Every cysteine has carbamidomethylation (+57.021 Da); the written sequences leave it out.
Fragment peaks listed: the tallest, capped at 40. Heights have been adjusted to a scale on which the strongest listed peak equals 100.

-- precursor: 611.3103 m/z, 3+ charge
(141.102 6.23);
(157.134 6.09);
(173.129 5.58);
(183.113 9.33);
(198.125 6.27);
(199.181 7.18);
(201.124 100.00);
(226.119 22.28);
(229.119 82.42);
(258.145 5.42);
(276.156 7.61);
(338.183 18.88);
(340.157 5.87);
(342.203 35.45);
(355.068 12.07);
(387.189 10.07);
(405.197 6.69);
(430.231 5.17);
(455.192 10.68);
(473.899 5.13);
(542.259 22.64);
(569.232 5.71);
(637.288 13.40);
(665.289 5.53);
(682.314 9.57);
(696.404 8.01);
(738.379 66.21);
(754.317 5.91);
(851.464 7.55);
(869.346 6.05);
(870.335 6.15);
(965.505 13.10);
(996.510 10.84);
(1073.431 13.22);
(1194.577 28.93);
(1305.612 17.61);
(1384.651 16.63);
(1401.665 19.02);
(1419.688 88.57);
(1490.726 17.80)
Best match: DLLAPQNDNLPVHEEK
Reliability: firm
PTMs: none; Molecular formula: C79H126N22O28; Precursor error: -1.2 ppm; Backbone bonds with an ion: 10 of 15; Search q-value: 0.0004; Source protein: Kinesin-like protein (SMACR_04781, A0A8S9A8R2); Taxon: Sordaria macrospora; Measured neutral mass: 1830.909 Da; Residues the ladder does not order: D1-L2, P5-Q6, N7-D8, P11-V12, E15-K16
Labelled peaks:
- 201.12: a2
- 1419.69: y12
- 229.12: b2
- 738.38: y6
- 342.20: b3
- 1194.58: y10
- 542.26: y4
- 226.12: internal PQ
- 1401.67: y12-H2O
- 1490.73: y13
- 1305.61: y11-NH3
- 965.51: y8
- 455.19: internal PQND
- 387.19: y3-H2O
- 682.31: internal PQNDNL
- 276.16: y2
- 851.46: y7
- 405.20: y3
- 198.13: internal PQ-CO
- 569.23: internal PQNDN
- 258.15: y2-H2O

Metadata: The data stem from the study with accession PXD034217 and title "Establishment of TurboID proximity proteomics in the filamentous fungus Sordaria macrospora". Organism of origin: Sordaria macrospora. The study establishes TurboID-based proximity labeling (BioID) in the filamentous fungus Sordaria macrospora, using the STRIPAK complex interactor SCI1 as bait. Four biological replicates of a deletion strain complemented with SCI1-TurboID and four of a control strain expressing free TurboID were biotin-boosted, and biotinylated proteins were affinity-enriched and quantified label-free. Sample conditions: material: mycelium; medium: Sordaria Westergaard's medium with 50 nM biotin and 40 mg/L arginine; time: 4 days growth; treatment: biotin boost 10 µM, 30 min; extract: biotin affinity purification (Strep-Tactin). Digest: trypsin. The data come from Q Exactive HF. Fragment m/z values are singly charged equivalents where a charge could be assigned, and as recorded otherwise.